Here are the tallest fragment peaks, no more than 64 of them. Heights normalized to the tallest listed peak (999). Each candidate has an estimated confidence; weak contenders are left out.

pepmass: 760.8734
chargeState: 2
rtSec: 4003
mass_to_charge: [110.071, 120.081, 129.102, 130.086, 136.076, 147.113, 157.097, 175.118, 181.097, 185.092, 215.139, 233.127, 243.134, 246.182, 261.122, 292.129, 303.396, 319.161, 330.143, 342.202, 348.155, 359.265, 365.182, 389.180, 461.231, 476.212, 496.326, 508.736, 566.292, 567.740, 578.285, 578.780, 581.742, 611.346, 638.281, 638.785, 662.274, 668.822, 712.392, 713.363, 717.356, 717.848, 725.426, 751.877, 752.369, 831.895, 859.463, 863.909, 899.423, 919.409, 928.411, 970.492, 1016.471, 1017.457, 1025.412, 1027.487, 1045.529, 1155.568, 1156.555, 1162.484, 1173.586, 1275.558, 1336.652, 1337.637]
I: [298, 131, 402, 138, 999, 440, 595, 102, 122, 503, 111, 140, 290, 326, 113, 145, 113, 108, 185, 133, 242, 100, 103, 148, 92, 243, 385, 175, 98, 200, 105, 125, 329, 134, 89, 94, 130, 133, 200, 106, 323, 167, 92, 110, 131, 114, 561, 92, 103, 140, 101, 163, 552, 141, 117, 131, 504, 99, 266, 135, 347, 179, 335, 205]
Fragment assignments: 147.11 [y1] | 246.18 [y2] | 359.27 [y3] | 496.33 [y4] | 611.35 [y5] | 712.39 [y6] | 859.46 [y7] | 1045.53 [y8] | 1173.59 [y9] | 1336.65 [y10] | 668.82 [y10++] | 717.36 [y11++] | 185.09 [b2] | 348.16 [b3] | 476.21 [b4] | 662.27 [b5] | 1025.41 [b8] | 1162.48 [b9] | 581.74 [b9++] | 1275.56 [b10] | 638.28 [b10++] | 129.10 [y1-H2O] | 130.09 [y1-NH3] | 1155.57 [y9-H2O] | 1156.56 [y9-NH3] | 578.29 [y9-H2O++] | 578.78 [y9-NH3++] | 330.14 [b3-H2O] | 157.10 [a2] | 751.88 [prec-H2O++] | 752.37 [prec-NH3++] | 233.13 [internal-PY-CO] | 261.12 [internal-PY] | 292.13 [internal-YQ] | 389.18 [internal-PYQ] | 110.07 [imm. H] | 120.08 [imm. F] | 136.08 [imm. Y] | 638.79 [b10++ isotope]
Best hit: SPYQE[Carbamidomethyl]FTDHLVK (probable, 90%)
Modified residues: carbamidomethylation on E5
Formula: C69H101N17O22
Monoisotopic mass: 1519.7307 Da
Explained intensity: 73%
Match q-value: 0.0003
From protein: Small ribosomal subunit protein uS5 (RPS2, P15880)
Residues: 264-275
Taxon: Homo sapiens
Measured neutral mass: 1519.732 Da

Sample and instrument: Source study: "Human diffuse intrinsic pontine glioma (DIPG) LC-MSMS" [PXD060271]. The biological source of the sample is Homo sapiens. Sample conditions: material: cells; extract: anti-Flag immunoprecipitation. Protein cleavage by trypsin. The measurements used Q Exactive HF as the mass spectrometer and HCD for fragmentation.